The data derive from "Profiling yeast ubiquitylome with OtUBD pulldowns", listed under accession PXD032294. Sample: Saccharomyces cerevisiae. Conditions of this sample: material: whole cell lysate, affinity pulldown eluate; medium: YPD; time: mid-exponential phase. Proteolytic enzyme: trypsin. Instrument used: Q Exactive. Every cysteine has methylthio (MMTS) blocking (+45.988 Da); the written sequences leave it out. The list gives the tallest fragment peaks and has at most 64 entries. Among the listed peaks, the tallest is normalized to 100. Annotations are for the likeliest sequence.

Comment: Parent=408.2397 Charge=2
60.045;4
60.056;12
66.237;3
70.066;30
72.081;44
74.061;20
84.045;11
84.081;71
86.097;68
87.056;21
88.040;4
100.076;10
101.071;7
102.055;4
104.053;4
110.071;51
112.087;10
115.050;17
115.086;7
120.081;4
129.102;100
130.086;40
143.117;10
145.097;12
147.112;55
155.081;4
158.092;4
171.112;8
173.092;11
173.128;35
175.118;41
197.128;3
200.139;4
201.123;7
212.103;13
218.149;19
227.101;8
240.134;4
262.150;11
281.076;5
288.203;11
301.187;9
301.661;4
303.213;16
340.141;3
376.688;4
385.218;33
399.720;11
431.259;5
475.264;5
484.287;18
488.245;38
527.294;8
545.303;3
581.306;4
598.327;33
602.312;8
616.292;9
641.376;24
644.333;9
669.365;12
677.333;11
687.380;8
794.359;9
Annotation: 147.11 y1, 218.15 y2, 431.26 y4, 385.22 b3, 484.29 b4, 598.33 b5, 669.37 b6, 129.10 y1-H2O, 130.09 y1-NH3, 200.14 y2-H2O, 201.12 y2-NH3, 581.31 b5-NH3, 72.08 immonium V, 84.08 immonium K-NH3, 86.10 immonium L/I, 87.06 immonium N, 88.04 immonium D, 112.09 immonium R-NH3
ID: RIDVNAK
Conf.: highly likely
Calculated mass: 814.4661 Da
Precursor error: -1.5 ppm
Matched intensity: 50%
Bond coverage: 4 of 6
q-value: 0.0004
Organism: Saccharomyces cerevisiae